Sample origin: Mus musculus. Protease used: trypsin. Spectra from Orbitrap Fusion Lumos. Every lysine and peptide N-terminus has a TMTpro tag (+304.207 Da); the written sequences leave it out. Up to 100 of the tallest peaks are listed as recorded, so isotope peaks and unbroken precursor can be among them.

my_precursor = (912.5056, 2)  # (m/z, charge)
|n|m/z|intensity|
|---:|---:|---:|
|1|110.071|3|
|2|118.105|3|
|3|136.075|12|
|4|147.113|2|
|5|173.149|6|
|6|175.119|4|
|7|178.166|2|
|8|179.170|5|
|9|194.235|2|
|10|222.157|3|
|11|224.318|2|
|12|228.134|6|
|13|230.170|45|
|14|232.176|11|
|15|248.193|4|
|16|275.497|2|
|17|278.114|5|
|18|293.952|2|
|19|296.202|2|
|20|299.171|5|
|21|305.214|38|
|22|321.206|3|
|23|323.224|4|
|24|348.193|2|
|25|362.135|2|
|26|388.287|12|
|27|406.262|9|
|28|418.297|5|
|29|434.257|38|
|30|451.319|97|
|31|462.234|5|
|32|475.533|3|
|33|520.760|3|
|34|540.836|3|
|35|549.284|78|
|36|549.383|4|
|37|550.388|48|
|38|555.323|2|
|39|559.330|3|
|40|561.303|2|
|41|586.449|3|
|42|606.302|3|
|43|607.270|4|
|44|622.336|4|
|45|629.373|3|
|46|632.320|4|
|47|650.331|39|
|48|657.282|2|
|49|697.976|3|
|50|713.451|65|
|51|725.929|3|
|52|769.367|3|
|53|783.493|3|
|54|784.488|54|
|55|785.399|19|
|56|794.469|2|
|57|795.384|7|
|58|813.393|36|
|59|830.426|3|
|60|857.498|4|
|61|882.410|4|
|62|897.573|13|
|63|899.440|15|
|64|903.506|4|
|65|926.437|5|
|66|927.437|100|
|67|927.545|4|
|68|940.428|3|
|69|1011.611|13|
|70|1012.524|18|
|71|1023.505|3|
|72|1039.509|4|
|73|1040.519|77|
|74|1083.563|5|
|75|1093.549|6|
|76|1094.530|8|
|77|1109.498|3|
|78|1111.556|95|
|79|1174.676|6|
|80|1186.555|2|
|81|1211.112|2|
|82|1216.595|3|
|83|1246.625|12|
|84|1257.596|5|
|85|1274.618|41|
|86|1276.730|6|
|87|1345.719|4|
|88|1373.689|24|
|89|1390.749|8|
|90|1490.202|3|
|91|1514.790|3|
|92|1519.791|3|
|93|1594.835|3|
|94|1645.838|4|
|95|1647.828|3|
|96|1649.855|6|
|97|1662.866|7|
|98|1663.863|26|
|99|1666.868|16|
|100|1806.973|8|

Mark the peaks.
451.319 → y1
550.388 → y2
713.451 → y3
784.488 → y4
897.573 → y5
1011.611 → y6
1174.676 → y7
1390.749 → y9
434.257 → b1
549.284 → b2
650.331 → b3
813.393 → b4
927.437 → b5
1040.519 → b6
1111.556 → b7
1274.618 → b8
1373.689 → b9
632.320 → b3-H2O
795.384 → b4-H2O
1093.549 → b7-H2O
1094.530 → b7-NH3
1257.596 → b8-NH3
406.262 → a1
622.336 → a3
785.399 → a4
899.440 → a5
1012.524 → a6
1083.563 → a7
1246.625 → a8
903.506 → precursor-H2O^2+
228.134 → int(NL)
278.114 → int(YN)
299.171 → int(NLA)
348.193 → int(LAY)
462.234 → int(YNLA)
136.075 → immonium Y
305.214 → cleaved tag

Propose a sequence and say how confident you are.
EDTYNLAYVK
ID confidence: 99%

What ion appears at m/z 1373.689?
The ion b9 gives the peak at m/z 1373.689; it corresponds to the first 9 residues (EDTYNLAYV), charge 1+.